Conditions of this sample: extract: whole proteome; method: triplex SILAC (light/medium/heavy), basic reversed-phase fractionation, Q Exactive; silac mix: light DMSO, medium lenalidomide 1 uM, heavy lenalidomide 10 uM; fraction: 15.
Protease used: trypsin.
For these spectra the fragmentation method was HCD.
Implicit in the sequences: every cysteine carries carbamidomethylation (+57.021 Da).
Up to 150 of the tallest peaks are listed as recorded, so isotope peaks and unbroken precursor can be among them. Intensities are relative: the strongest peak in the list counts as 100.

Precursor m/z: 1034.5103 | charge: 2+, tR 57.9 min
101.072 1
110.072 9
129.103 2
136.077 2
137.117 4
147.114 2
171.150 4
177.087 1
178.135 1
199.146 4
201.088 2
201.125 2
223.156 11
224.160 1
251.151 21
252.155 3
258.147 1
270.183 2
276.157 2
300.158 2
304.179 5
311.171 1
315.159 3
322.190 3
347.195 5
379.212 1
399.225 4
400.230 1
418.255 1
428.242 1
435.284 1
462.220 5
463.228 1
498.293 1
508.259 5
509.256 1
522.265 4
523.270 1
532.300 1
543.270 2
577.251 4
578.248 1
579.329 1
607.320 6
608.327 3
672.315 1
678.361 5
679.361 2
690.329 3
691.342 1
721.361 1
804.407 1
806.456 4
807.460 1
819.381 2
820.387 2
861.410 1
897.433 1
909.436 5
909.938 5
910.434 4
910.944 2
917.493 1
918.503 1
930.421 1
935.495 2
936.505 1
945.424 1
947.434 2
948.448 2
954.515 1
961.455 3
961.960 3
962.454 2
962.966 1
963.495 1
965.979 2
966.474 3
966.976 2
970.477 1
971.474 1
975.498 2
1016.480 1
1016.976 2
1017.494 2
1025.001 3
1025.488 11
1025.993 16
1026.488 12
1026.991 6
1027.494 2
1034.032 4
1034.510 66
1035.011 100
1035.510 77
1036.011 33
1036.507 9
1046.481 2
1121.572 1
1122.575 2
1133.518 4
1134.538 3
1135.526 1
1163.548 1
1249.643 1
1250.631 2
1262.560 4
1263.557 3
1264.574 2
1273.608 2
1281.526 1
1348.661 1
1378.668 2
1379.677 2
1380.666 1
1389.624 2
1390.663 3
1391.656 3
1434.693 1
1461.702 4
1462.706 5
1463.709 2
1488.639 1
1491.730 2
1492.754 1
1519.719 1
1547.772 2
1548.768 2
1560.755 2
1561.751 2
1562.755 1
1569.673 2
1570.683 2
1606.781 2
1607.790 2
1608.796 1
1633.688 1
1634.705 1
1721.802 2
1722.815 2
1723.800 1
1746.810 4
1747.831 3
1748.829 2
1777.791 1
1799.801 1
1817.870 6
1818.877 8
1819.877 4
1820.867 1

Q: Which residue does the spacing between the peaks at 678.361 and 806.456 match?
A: It works out to 128.095, which fits lysine (K) (residue mass 128.095).

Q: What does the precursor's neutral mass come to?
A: 2067.006 Da = 2 × (m/z − 1.00728).

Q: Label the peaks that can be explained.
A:
y1+ 147.114
y2+ 276.157
y3+ 347.195
y4+ 462.220
y5+ 577.251
y6+ 690.329
y7+ 819.381
y8+ 947.434
y9+ 1133.518
y10+ 1262.560
y11+ 1390.663
y12+ 1461.702
y13+ 1560.755
y15+ 1746.810
y16+ 1817.870
y16++ 909.436
y17++ 965.979
b2+ 251.151
b3+ 322.190
b4+ 379.212
b5+ 508.259
b6+ 607.320
b7+ 678.361
b8+ 806.456
b9+ 935.495
b10+ 1121.572
b11+ 1249.643
b12+ 1378.668
b13+ 1491.730
b14+ 1606.781
b15+ 1721.802
b15++ 861.410
b17++ 961.455
y1-H2O+ 129.103
y2-H2O+ 258.147
y6-H2O+ 672.315
y8-NH3+ 930.421
b3-H2O+ 304.179
b9-H2O+ 917.493
a2+ 223.156
a6+ 579.329
p-H2O++ 1025.488
p-NH3++ 1025.993
p++ 1034.510
int AE 201.088
int EVA 300.158
immonium Q 101.072
immonium H 110.072
a2+ isotope 224.160
b2+ isotope 252.155
y4+ isotope 463.228
b6+ isotope 608.327
b7+ isotope 679.361
b8+ isotope 807.460
y7+ isotope 820.387
y16++ isotope 909.938
y16++ 2nd isotope 910.434
y16++ 3rd isotope 910.944
b9-H2O+ isotope 918.503
b9+ isotope 936.505
b17++ isotope 961.960
b17++ 2nd isotope 962.454
y17++ isotope 966.474
y17++ 2nd isotope 966.976
p-NH3++ isotope 1026.488
p-NH3++ 2nd isotope 1026.991
p-NH3++ 3rd isotope 1027.494
p++ isotope 1035.011
p++ 2nd isotope 1035.510
p++ 3rd isotope 1036.011
y10+ isotope 1263.557
b12+ isotope 1379.677
y11+ isotope 1391.656
y12+ isotope 1462.706
y12+ 2nd isotope 1463.709
y13+ isotope 1561.751
y13+ 2nd isotope 1562.755
b14+ isotope 1607.790
b14+ 2nd isotope 1608.796
b15+ isotope 1722.815
y16+ isotope 1818.877
y16+ 2nd isotope 1819.877
y16+ 3rd isotope 1820.867

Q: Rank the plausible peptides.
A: HLAGEVAKEWQELDDAEK, probability 0.99

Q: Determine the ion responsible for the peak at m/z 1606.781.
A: It is b14+ at m/z 1606.781: the first 14 residues (HLAGEVAKEWQELD), charge 1+.

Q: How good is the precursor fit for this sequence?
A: Theoretical m/z 1034.5027; mass error +7.3 ppm.

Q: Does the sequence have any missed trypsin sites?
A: Uncut after K8; total 1.